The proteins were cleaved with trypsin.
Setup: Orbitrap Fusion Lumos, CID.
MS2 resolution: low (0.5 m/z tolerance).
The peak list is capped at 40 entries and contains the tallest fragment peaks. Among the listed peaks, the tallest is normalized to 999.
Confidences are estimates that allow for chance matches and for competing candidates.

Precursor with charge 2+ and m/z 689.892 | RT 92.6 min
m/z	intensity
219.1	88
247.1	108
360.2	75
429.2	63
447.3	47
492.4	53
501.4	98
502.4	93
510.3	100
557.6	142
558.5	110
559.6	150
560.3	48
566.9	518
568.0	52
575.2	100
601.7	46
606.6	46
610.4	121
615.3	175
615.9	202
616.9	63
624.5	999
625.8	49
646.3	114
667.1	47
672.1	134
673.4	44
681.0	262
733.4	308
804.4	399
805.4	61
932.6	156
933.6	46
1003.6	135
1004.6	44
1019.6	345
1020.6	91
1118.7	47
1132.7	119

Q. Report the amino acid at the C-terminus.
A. Leucine or isoleucine, written L/I.

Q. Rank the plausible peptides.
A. FVLSQAK(+229.16)DEL
Certainty: confident
Other candidates: nothing close

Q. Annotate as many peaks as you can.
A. 624.5: b9^2+; 566.9: y8^2+; 804.4: y5; 1019.6: y7; 733.4: y4; 681.0: p-18^2+; 932.6: y6; 1003.6: b7; 1132.7: y8; 646.3: b6; 247.1: b2; 575.2: b5; 510.3: y7^2+; 501.4: y7-18^2+; 1020.6: y7 M+1; 219.1: a2; 360.2: b3; 429.2: b4-18; 805.4: y5 M+1; 447.3: b4; 1118.7: b8; 933.6: y6 M+1; 1004.6: b7 M+1